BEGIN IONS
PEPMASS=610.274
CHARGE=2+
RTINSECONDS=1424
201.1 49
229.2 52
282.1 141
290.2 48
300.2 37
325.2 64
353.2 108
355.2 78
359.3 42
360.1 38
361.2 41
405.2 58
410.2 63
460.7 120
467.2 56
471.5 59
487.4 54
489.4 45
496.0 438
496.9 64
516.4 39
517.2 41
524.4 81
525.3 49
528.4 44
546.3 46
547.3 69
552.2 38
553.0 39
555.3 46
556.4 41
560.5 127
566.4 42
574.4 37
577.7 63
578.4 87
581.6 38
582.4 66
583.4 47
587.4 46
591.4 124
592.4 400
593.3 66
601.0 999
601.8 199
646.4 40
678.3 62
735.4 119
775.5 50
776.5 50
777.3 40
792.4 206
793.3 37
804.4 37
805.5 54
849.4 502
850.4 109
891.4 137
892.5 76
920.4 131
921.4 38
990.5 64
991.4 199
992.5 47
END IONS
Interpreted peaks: 290.2 y2 | 405.2 y3 | 591.4 y4 | 678.3 y5 | 735.4 y6 | 792.4 y7 | 849.4 y8 | 920.4 y9 | 460.7 y9++ | 991.4 y10 | 496.0 y10++ | 229.2 b2 | 300.2 b3 | 574.4 y4-NH3 | 282.1 b3-H2O | 353.2 b4-H2O | 410.2 b5-H2O | 467.2 b6-H2O | 524.4 b7-H2O | 201.1 a2 | 601.0 prec-H2O++ | 793.3 y7 isotope | 850.4 y8 isotope | 921.4 y9 isotope | 992.5 y10 isotope
Candidate peptides:
1. EVAAGGGSWDDR, confident
Elemental formula: C50H74N16O20
Theoretical neutral mass: 1218.5265 Da
Backbone bonds with an ion: 9 of 11
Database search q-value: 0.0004
Precursor neutral mass: 1218.533 Da
Termini: one end was not made by the enzyme
Order taken from the database: E1-V2, D11-R12

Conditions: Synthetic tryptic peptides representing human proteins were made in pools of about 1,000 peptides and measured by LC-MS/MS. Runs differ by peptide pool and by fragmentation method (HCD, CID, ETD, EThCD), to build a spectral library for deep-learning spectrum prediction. Acquisition: CID on Orbitrap Fusion ETD. Low-resolution MS/MS; allow 0.5 m/z on fragment masses. No biological sample was used; the peptides were synthesised.